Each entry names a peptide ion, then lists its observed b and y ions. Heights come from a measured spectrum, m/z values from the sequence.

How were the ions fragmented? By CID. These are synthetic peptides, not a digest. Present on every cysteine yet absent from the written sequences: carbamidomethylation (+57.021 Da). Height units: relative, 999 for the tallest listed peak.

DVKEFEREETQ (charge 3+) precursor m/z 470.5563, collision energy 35
x:147.076 | I:123 | ann:y1
x:172.102 | I:1 | ann:b3++
x:215.103 | I:47 | ann:b2
x:248.124 | I:83 | ann:y2
x:310.158 | I:1 | ann:b5++
x:343.198 | I:5 | ann:b3
x:374.679 | I:33 | ann:b6++
x:377.167 | I:4 | ann:y3
x:396.180 | I:6 | ann:y6++
x:452.730 | I:130 | ann:b7++
x:472.240 | I:1 | ann:b4
x:506.209 | I:11 | ann:y4
x:517.251 | I:50 | ann:b8++
x:534.236 | I:13 | ann:y8++
x:581.772 | I:547 | ann:b9++
x:598.283 | I:118 | ann:y9++
x:619.309 | I:27 | ann:b5
x:632.296 | I:999 | ann:b10++
x:662.310 | I:18 | ann:y5
x:748.351 | I:5 | ann:b6
x:791.353 | I:1 | ann:y6
x:904.452 | I:1 | ann:b7
x:1162.537 | I:1 | ann:b9

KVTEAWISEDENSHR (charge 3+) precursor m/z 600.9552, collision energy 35
x:175.119 | I:18 | ann:y1
x:228.171 | I:28 | ann:b2
x:257.130 | I:12 | ann:y4++
x:265.153 | I:3 | ann:b5++
x:312.178 | I:77 | ann:y2
x:321.651 | I:38 | ann:y5++
x:329.218 | I:8 | ann:b3
x:358.192 | I:19 | ann:b6++
x:379.165 | I:85 | ann:y6++
x:399.210 | I:72 | ann:y3
x:414.734 | I:6 | ann:b7++
x:443.686 | I:303 | ann:y7++
x:458.250 | I:47 | ann:b8++
x:458.261 | I:47 | ann:b4
x:487.202 | I:418 | ann:y8++
x:513.253 | I:114 | ann:y4
x:522.772 | I:12 | ann:b9++
x:529.298 | I:57 | ann:b5
x:543.744 | I:77 | ann:y9++
x:580.285 | I:48 | ann:b10++
x:636.784 | I:99 | ann:y10++
x:642.295 | I:98 | ann:y5
x:672.302 | I:148 | ann:y11++
x:715.377 | I:235 | ann:b6
x:736.824 | I:87 | ann:y12++
x:745.344 | I:18 | ann:b13++
x:757.322 | I:182 | ann:y6
x:787.348 | I:999 | ann:y13++
x:813.873 | I:38 | ann:b14++
x:828.461 | I:233 | ann:b7
x:836.882 | I:909 | ann:y14++
x:886.365 | I:374 | ann:y7
x:915.493 | I:33 | ann:b8
x:973.397 | I:406 | ann:y8
x:1044.536 | I:27 | ann:b9
x:1086.481 | I:63 | ann:y9
x:1159.563 | I:30 | ann:b10
x:1272.560 | I:15 | ann:y10
x:1288.606 | I:12 | ann:b11
x:1343.597 | I:3 | ann:y11
x:1402.649 | I:1 | ann:b12
x:1472.640 | I:3 | ann:y12
x:1489.681 | I:3 | ann:b13

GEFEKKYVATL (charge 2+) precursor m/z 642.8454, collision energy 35
x:187.071 | I:38 | ann:b2
x:233.150 | I:180 | ann:y2
x:304.187 | I:46 | ann:y3
x:334.140 | I:122 | ann:b3
x:360.190 | I:1 | ann:b6++
x:403.255 | I:17 | ann:y4
x:411.758 | I:24 | ann:y7++
x:441.721 | I:2 | ann:b7++
x:463.182 | I:179 | ann:b4
x:476.279 | I:24 | ann:y8++
x:491.256 | I:80 | ann:b8++
x:526.774 | I:117 | ann:b9++
x:549.813 | I:999 | ann:y9++
x:566.318 | I:21 | ann:y5
x:577.298 | I:305 | ann:b10++
x:591.277 | I:48 | ann:b5
x:614.335 | I:23 | ann:y10++
x:694.413 | I:179 | ann:y6
x:719.372 | I:161 | ann:b6
x:822.508 | I:268 | ann:y7
x:882.436 | I:138 | ann:b7
x:951.551 | I:118 | ann:y8
x:981.504 | I:377 | ann:b8
x:1052.541 | I:356 | ann:b9
x:1098.619 | I:54 | ann:y9
x:1153.589 | I:6 | ann:b10

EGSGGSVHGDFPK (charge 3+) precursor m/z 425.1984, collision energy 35
x:122.586 | I:1 | ann:y2++
x:147.113 | I:2 | ann:y1
x:187.071 | I:4 | ann:b2
x:196.121 | I:1 | ann:y3++
x:244.166 | I:3 | ann:y2
x:253.634 | I:1 | ann:y4++
x:274.103 | I:2 | ann:b3
x:282.145 | I:2 | ann:y5++
x:331.125 | I:5 | ann:b4
x:350.674 | I:91 | ann:y6++
x:356.156 | I:2 | ann:b8++
x:384.667 | I:4 | ann:b9++
x:388.146 | I:2 | ann:b5
x:391.234 | I:15 | ann:y3
x:442.181 | I:4 | ann:b10++
x:443.725 | I:326 | ann:y8++
x:472.235 | I:999 | ann:y9++
x:475.178 | I:2 | ann:b6
x:500.746 | I:426 | ann:y10++
x:506.261 | I:4 | ann:y4
x:515.715 | I:2 | ann:b11++
x:544.262 | I:106 | ann:y11++
x:563.282 | I:14 | ann:y5
x:564.241 | I:8 | ann:b12++
x:572.773 | I:9 | ann:y12++
x:574.247 | I:9 | ann:b7
x:700.341 | I:3 | ann:y6
x:711.306 | I:1 | ann:b8
x:768.327 | I:1 | ann:b9
x:799.410 | I:1 | ann:y7
x:883.354 | I:1 | ann:b10
x:886.442 | I:1 | ann:y8

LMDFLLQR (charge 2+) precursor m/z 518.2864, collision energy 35
x:175.119 | I:36 | ann:y1
x:245.132 | I:165 | ann:b2
x:265.176 | I:1 | ann:y4++
x:303.178 | I:126 | ann:y2
x:338.711 | I:1 | ann:y5++
x:360.159 | I:120 | ann:b3
x:396.224 | I:9 | ann:y6++
x:416.262 | I:258 | ann:y3
x:461.744 | I:43 | ann:y7++
x:507.227 | I:65 | ann:b4
x:529.346 | I:151 | ann:y4
x:620.311 | I:118 | ann:b5
x:676.414 | I:178 | ann:y5
x:733.395 | I:82 | ann:b6
x:791.441 | I:999 | ann:y6
x:861.454 | I:61 | ann:b7
x:922.482 | I:57 | ann:y7

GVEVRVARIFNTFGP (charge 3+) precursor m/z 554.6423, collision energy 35
x:157.097 | I:1 | ann:b2
x:173.092 | I:198 | ann:y2
x:271.158 | I:1 | ann:b5++
x:286.140 | I:2 | ann:b3
x:320.160 | I:33 | ann:y3
x:320.692 | I:33 | ann:b6++
x:356.211 | I:3 | ann:b7++
x:385.208 | I:1 | ann:b4
x:421.208 | I:19 | ann:y4
x:434.262 | I:9 | ann:b8++
x:476.256 | I:4 | ann:y8++
x:535.251 | I:16 | ann:y5
x:541.309 | I:2 | ann:b5
x:621.359 | I:48 | ann:b11++
x:639.359 | I:5 | ann:y11++
x:640.378 | I:3 | ann:b6
x:671.883 | I:177 | ann:b12++
x:682.320 | I:5 | ann:y6
x:711.415 | I:4 | ann:b7
x:745.417 | I:999 | ann:b13++
x:753.415 | I:51 | ann:y13++
x:773.928 | I:712 | ann:b14++
x:795.404 | I:5 | ann:y7
x:802.949 | I:1 | ann:y14++
x:867.516 | I:1 | ann:b8
x:951.505 | I:1 | ann:y8
x:980.600 | I:1 | ann:b9
x:1022.542 | I:1 | ann:y9
x:1121.610 | I:1 | ann:y10

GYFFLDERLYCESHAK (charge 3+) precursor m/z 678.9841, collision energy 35
x:218.150 | I:7 | ann:y2
x:221.092 | I:48 | ann:b2
x:286.145 | I:14 | ann:y5++
x:355.209 | I:11 | ann:y3
x:366.161 | I:11 | ann:y6++
x:368.160 | I:89 | ann:b3
x:442.241 | I:60 | ann:y4
x:447.692 | I:33 | ann:y7++
x:504.234 | I:28 | ann:y8++
x:515.229 | I:102 | ann:b4
x:571.283 | I:63 | ann:y5
x:571.287 | I:63 | ann:b9++
x:582.285 | I:79 | ann:y9++
x:628.313 | I:94 | ann:b5
x:646.806 | I:332 | ann:y10++
x:652.819 | I:57 | ann:b10++
x:704.320 | I:387 | ann:y11++
x:731.314 | I:89 | ann:y6
x:743.340 | I:35 | ann:b6
x:760.862 | I:580 | ann:y12++
x:797.356 | I:47 | ann:b12++
x:834.396 | I:958 | ann:y13++
x:872.383 | I:79 | ann:b7
x:894.377 | I:63 | ann:y7
x:907.930 | I:999 | ann:y14++
x:909.401 | I:123 | ann:b14++
x:944.920 | I:34 | ann:b15++
x:1007.461 | I:14 | ann:y8
x:1028.484 | I:18 | ann:b8
x:1141.568 | I:46 | ann:b9
x:1163.563 | I:2 | ann:y9
x:1292.605 | I:1 | ann:y10
x:1304.631 | I:3 | ann:b10
x:1464.662 | I:3 | ann:b11

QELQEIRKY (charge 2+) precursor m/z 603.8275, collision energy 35
x:182.081 | I:91 | ann:y1
x:258.108 | I:280 | ann:b2
x:290.184 | I:37 | ann:y4++
x:310.176 | I:288 | ann:y2
x:371.193 | I:481 | ann:b3
x:418.735 | I:150 | ann:y6++
x:449.243 | I:101 | ann:b7++
x:466.277 | I:737 | ann:y3
x:475.277 | I:999 | ann:y7++
x:499.251 | I:153 | ann:b4
x:513.291 | I:592 | ann:b8++
x:539.798 | I:268 | ann:y8++
x:579.361 | I:710 | ann:y4
x:628.294 | I:112 | ann:b5
x:708.404 | I:713 | ann:y5
x:741.378 | I:75 | ann:b6
x:836.462 | I:599 | ann:y6
x:897.479 | I:272 | ann:b7
x:949.547 | I:897 | ann:y7
x:1025.574 | I:66 | ann:b8
x:1078.589 | I:35 | ann:y8

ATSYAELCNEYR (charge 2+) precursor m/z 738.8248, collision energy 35
x:260.124 | I:9 | ann:b3
x:338.182 | I:465 | ann:y2
x:423.187 | I:57 | ann:b4
x:427.695 | I:6 | ann:y6++
x:467.225 | I:192 | ann:y3
x:492.216 | I:12 | ann:y7++
x:494.225 | I:126 | ann:b5
x:527.735 | I:21 | ann:y8++
x:581.268 | I:519 | ann:y4
x:609.266 | I:121 | ann:y9++
x:623.267 | I:221 | ann:b6
x:652.782 | I:278 | ann:y10++
x:736.351 | I:1 | ann:b7
x:741.298 | I:56 | ann:y5
x:854.383 | I:971 | ann:y6
x:896.382 | I:175 | ann:b8
x:983.425 | I:999 | ann:y7
x:1010.425 | I:58 | ann:b9
x:1054.462 | I:638 | ann:y8
x:1139.467 | I:190 | ann:b10
x:1217.526 | I:117 | ann:y9
x:1302.531 | I:106 | ann:b11
x:1304.558 | I:130 | ann:y10
x:1405.605 | I:1 | ann:y11